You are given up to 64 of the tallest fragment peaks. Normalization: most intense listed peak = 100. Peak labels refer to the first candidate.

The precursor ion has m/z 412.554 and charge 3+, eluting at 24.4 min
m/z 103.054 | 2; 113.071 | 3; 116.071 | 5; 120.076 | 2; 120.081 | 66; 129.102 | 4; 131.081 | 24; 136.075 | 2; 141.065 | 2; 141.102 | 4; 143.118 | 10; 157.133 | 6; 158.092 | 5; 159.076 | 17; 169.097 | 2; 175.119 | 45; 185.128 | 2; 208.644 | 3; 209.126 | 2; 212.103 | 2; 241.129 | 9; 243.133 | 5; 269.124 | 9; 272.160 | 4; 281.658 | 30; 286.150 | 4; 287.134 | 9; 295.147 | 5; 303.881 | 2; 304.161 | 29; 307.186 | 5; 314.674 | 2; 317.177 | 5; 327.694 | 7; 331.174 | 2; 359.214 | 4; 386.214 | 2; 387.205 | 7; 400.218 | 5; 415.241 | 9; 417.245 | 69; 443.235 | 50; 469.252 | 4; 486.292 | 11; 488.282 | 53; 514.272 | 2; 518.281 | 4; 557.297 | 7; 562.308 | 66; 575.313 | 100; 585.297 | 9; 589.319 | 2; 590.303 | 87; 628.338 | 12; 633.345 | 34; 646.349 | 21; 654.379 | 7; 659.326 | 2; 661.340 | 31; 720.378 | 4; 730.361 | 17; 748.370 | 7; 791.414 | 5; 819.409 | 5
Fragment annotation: {"120.081": "immonium F", "131.081": "int AS-CO", "141.065": "int AS-H2O", "157.133": "int AL-CO", "158.092": "y1-NH3", "159.076": "int AS", "175.119": "y1", "185.128": "int AL", "209.126": "y3(2+)", "241.129": "b2-NH3", "243.133": "int LE", "272.160": "int SAL", "286.150": "y2-H2O", "287.134": "y2-NH3", "304.161": "y2", "314.674": "y6-H2O(2+)", "331.174": "b7(2+)", "386.214": "b4", "400.218": "y3-NH3", "415.241": "a5", "417.245": "y3", "443.235": "b5", "488.282": "y4", "562.308": "a6", "575.313": "y5", "590.303": "b6", "628.338": "y6-H2O", "633.345": "a7", "646.349": "y6", "661.340": "b7", "720.378": "a8", "730.361": "b8-H2O", "748.370": "b8", "791.414": "a9", "819.409": "b9"}
Match: TRAGGFASALER (almost certain)
Mods: none; Calculated mass: 1234.6418 Da; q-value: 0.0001; Measured neutral mass: 1234.640 Da; Stretches of unproven order: T1-G4

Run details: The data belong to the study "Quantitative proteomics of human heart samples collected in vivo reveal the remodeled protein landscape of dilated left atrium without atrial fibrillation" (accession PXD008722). The sample comes from Homo sapiens. Experimental condition: material: right atrium biopsy; clinical group: mitral valve regurgitation; fraction: 12. Digestion protease: trypsin. The peptide ions were fragmented by HCD; the mass spectrometer was Q Exactive.